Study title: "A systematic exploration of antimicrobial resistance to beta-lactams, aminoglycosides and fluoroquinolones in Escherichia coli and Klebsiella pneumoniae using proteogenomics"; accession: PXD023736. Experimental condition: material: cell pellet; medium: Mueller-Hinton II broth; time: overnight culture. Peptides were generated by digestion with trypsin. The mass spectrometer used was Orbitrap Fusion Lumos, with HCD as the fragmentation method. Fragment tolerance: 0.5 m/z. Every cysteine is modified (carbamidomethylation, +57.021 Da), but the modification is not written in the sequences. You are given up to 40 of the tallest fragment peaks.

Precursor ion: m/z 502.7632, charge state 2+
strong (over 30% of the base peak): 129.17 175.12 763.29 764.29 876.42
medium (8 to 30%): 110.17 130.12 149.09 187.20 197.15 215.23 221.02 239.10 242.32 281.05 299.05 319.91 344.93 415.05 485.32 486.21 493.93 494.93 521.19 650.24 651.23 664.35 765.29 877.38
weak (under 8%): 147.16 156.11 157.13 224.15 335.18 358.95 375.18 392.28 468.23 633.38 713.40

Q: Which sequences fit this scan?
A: KIIEECGR (very strong, 99%)

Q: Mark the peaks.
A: 175.12 (y1), 224.15 (b2-H2O), 242.32 (b2), 375.18 (y3-NH3), 392.28 (y3), 493.93 (p-H2O²⁺), 521.19 (y4), 650.24 (y5), 651.23 (y5+i), 763.29 (y6), 764.29 (y6+i), 876.42 (y7), 877.38 (y7+i)

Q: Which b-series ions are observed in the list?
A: b2.

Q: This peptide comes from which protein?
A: Uncharacterized oxidoreductase YghA (yghA, P0AG85), residues 93 to 100.

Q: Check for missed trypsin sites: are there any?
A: missed=1; after K1.

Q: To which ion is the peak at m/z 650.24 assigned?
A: m/z 650.24 is labelled y5, which refers to the last 5 residues (EECGR), charge 1+.